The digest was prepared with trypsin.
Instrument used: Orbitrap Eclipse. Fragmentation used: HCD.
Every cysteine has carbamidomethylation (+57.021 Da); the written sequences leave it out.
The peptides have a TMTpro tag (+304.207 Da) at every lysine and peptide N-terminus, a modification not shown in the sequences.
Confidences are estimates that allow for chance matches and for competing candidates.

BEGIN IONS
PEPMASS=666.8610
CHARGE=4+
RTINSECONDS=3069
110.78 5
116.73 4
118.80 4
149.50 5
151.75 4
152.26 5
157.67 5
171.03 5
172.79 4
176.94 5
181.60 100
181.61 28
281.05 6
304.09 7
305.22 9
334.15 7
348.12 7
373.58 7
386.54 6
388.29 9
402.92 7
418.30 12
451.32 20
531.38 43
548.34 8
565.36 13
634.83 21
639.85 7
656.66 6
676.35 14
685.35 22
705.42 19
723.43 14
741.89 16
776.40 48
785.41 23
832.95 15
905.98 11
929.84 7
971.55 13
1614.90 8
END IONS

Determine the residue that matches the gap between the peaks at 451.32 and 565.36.
The difference is 114.04, which corresponds to asparagine (N), residue mass 114.04.

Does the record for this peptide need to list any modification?
Negative.

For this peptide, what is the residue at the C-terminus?
K, that is, lysine.

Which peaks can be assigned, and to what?
cleaved tag 305.22
b(1) 418.30
y(1) 451.32
b(2) 531.38
y(2)-17 548.34
y(2) 565.36
b(8)^2+ 634.83
b(9)-18^2+ 676.35
b(9)^2+ 685.35
y(4)-18 705.42
y(4) 723.43
b(10)^2+ 741.89
b(11)-18^2+ 776.40
b(11)^2+ 785.41
b(12)-18^2+ 832.95
b(13)^2+ 905.98
b(6) 971.55

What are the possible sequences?
1. ILPPMDHCTISLQMGTNK 99%

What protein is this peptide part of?
Calponin-2 (Cnn2, Q08093), residues 197 to 214.